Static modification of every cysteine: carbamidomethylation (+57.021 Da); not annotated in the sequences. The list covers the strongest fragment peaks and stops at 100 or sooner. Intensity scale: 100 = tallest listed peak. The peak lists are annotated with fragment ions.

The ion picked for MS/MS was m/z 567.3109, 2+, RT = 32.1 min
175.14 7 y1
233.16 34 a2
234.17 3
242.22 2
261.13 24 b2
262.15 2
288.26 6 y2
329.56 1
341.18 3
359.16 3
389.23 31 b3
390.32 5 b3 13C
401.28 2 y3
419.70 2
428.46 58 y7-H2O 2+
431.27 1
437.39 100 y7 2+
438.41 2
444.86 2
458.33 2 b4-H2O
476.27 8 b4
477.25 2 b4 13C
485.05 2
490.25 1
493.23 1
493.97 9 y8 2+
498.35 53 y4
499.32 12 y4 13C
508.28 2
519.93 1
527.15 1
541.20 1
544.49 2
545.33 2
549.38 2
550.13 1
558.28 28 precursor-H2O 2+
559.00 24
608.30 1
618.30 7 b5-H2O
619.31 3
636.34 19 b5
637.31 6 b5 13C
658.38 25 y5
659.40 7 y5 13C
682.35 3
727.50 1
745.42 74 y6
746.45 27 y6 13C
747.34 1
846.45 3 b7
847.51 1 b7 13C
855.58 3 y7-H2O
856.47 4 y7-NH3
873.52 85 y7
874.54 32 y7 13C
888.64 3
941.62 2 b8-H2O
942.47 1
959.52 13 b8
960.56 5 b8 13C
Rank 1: FIQSCPIIR (prob. 99%)
Modified residues: only the fixed ones; Calculated mass: 1132.6063 Da; Explained intensity: 90%; Cleavages seen: 8 of 8; Measured neutral mass: 1132.607 Da; Stretches of unproven order: none

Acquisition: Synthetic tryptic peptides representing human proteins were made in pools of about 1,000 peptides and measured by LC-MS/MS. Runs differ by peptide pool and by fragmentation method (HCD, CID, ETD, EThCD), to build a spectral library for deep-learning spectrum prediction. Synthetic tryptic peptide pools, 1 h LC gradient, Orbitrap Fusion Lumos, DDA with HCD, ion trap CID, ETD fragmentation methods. Sample details: run type: standard; material: synthetic tryptic peptide pool. The data were collected using CID fragmentation. Fragment m/z values are accurate only to about 0.5. These are synthetic peptides, not a digest.